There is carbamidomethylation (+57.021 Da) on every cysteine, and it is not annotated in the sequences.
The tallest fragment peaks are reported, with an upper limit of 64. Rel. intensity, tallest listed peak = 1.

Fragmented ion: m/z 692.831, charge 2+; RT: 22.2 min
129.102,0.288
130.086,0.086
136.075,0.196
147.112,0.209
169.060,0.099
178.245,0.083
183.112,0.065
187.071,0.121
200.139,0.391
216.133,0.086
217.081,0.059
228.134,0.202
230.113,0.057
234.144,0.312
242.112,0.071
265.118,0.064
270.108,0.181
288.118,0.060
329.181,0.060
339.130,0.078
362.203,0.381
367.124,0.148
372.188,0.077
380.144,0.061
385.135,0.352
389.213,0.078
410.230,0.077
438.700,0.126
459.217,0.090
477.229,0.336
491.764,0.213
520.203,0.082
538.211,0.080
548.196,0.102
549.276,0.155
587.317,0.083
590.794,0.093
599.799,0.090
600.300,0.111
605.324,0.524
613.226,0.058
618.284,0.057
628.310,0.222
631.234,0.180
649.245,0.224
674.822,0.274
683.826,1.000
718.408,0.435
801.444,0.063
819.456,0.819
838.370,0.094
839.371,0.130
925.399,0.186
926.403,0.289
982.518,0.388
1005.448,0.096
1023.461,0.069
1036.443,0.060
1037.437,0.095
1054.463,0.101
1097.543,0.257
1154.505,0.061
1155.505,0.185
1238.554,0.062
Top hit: EGTDYTIKDGASK (99%)
Chemical formula: C58H93N15O24
Theoretical neutral mass: 1383.6518 Da
Backbone bonds with an ion: 11 of 12
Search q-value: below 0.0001
Neutral mass: 1383.647 Da
Residues whose order the peaks leave open: G10-A11
Fragment matches:
m/z 129.102: y1-H2O+
m/z 130.086: y1-NH3+
m/z 136.075: Y immonium
m/z 147.112: y1+
m/z 169.060: b2-H2O+
m/z 187.071: b2+
m/z 216.133: y2-H2O+
m/z 217.081: int TD
m/z 234.144: y2+
m/z 265.118: int YT
m/z 270.108: b3-H2O+
m/z 288.118: b3+
m/z 362.203: y4+
m/z 372.188: int KDGA
m/z 380.144: int TDY
m/z 385.135: b4-H2O+
m/z 410.230: y8++
m/z 459.217: y5-H2O+
m/z 477.229: y5+
m/z 491.764: y9++
m/z 548.196: b5-H2O+
m/z 549.276: y10++
m/z 587.317: y6-H2O+
m/z 590.794: y11-H2O++
m/z 599.799: y11++
m/z 600.300: y11++ isotope
m/z 605.324: y6+
m/z 628.310: y12++
m/z 649.245: b6-H2O+
m/z 683.826: parent-H2O++
m/z 718.408: y7+
m/z 801.444: y8-H2O+
m/z 819.456: y8+
m/z 982.518: y9+
m/z 1005.448: b9-H2O+
m/z 1023.461: b9+
m/z 1097.543: y10+
m/z 1238.554: b12+

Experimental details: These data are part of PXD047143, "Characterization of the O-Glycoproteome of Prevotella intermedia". Species of origin: Prevotella intermedia ATCC 25611 = DSM 20706. Digestion protease: trypsin. Which instrument? Orbitrap Fusion Lumos.